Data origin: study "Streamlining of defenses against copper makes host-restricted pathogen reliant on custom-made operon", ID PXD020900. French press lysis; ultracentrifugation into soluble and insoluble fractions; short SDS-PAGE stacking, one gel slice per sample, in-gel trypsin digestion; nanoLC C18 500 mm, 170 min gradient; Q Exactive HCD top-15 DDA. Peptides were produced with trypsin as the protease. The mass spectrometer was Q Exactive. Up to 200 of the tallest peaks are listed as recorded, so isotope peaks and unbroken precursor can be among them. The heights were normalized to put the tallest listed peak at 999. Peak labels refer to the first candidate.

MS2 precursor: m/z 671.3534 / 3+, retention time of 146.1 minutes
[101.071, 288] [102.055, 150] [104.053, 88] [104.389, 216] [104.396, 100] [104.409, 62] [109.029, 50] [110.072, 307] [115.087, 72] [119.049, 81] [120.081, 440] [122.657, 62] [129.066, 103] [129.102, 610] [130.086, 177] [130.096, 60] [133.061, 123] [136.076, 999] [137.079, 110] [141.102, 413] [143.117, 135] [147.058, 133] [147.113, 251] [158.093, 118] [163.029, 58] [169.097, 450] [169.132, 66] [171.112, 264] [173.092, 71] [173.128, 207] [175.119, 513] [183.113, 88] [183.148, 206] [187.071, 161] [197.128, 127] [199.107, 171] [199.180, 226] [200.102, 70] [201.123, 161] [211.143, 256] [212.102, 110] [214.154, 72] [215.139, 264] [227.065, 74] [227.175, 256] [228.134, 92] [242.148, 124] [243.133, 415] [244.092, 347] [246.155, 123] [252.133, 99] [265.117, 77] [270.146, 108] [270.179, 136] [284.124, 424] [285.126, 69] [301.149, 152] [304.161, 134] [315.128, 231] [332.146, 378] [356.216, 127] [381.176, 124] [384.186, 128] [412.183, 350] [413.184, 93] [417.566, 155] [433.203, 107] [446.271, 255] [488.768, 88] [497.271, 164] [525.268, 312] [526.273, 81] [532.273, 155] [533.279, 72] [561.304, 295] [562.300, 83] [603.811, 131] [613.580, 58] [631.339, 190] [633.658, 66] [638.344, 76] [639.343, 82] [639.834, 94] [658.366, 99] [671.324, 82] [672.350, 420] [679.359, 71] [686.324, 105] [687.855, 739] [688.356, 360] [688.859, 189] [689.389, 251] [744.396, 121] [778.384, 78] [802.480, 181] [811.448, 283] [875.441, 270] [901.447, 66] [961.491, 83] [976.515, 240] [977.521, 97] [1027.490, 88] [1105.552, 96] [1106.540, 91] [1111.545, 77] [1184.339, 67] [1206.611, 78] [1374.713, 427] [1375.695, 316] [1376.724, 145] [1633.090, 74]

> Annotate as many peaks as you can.
immonium Q 101.071 | immonium E 102.055 | y1-NH3 158.093 | y1 175.119 | a2 183.148 | b2 211.143 | y2 246.155 | int. PAT-H2O 252.133 | int. PAT 270.146 | int. PAD 284.124 | int. PAD isotope 285.126 | int. ADQ 315.128 | int. PADQ 412.183 | int. PADQ isotope 413.184 | y4 446.271 | y8 2+ 488.768 | a5 497.271 | b5 525.268 | b5 isotope 526.273 | y5 561.304 | y10 2+ 603.811 | y17 3+ 633.658 | b6 638.344 | y12 2+ 687.855 | y12 2+ isotope 688.356 | y12 2+ 2nd isotope 688.859 | y6 689.389 | y13 2+ 744.396 | y7 802.480 | b16-NH3 2+ 875.441 | y16 2+ 901.447 | y8 976.515 | y8 isotope 977.521 | y9 1105.552 | y10 1206.611 | y12 1374.713

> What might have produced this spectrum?
IPADQLPATEC[+71.0371]LKDTVAR
Confidence: 90%